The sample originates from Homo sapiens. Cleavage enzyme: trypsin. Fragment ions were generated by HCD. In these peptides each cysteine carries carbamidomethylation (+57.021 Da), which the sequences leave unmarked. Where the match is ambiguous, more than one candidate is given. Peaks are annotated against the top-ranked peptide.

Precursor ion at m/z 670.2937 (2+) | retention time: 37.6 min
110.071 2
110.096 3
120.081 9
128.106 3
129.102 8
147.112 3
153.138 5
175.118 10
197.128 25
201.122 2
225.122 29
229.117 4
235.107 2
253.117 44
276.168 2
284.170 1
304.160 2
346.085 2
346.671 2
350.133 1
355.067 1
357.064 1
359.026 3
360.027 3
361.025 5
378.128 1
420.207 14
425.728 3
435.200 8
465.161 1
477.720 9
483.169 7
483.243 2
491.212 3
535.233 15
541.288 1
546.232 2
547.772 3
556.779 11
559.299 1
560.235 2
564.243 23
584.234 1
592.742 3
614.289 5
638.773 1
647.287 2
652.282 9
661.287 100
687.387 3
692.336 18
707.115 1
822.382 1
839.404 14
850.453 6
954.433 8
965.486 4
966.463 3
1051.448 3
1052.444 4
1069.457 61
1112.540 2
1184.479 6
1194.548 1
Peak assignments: 661.287 = parent-H2O^2+ | 1069.457 = y8 | 253.117 = b2-H2O | 564.243 = y4 | 692.336 = y5 | 535.233 = y8^2+ | 839.404 = y6 | 420.207 = y6^2+ | 175.118 = y1 | 477.720 = y7^2+ | 120.081 = Imm-F | 435.200 = y3 | 954.433 = y7 | 483.169 = b4-H2O | 1184.479 = y9 | 1051.448 = y8-H2O | 592.742 = y9^2+ | 128.106 = a1 | 304.160 = y2 | 276.168 = internal-FK | 346.671 = y5^2+ | 546.232 = y4-H2O | 346.085 = internal-DDD | 378.128 = internal-DDF | 822.382 = y6-NH3 | 584.234 = y9-NH3^2+
Candidates, best first:
#1 [Acetyl]-LDDDFKEMER (99%)
PTMs: acetylation on the N-terminus; Intensity explained: 69%; Cleavages seen: 9 of 9; Protein match: Endophilin-A1 (SH3GL2, Q99962); Position in protein: 29-38; Neutral mass: 1338.573 Da; Order not fixed by the main ion series: none